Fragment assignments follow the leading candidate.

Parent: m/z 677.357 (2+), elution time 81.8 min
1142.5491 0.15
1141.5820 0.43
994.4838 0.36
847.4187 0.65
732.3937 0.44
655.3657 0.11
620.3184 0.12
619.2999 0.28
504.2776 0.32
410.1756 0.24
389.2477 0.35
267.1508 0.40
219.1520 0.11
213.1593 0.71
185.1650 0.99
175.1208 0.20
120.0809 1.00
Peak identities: immonium F (120.0809) | y1+ (175.1208) | a2+ (185.1650) | b2+ (213.1593) | y3+ (389.2477) | y4+ (504.2776) | y5+ (619.2999) | y6+ (732.3937) | y7+ (847.4187) | y8+ (994.4838)
Best match: IVFFDIDDTLR [secure]
Modified residues: none
Molecular formula: C63H96N14O19
Theoretical neutral mass: 1352.6976 Da
Intensity explained: 77%
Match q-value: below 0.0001
From protein: peptidylprolyl isomerase (SPD_1367, A0A0H2ZLJ0)
Position in protein: 14-24
Taxon: Streptococcus pneumoniae
Residues whose order the peaks leave open: I1-V2, T9-L10

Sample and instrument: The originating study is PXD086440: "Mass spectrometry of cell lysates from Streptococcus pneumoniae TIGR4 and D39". Organisms in this study: Streptococcus pneumoniae TIGR4 and Streptococcus pneumoniae D39. Experimental condition: strain: D39; genotype: wild type; material: cell lysate; extract: size-exclusion fractions 4-5, >10 kDa, SDS-PAGE band. Peptides were generated by digestion with trypsin. These spectra were measured on Q Exactive HF.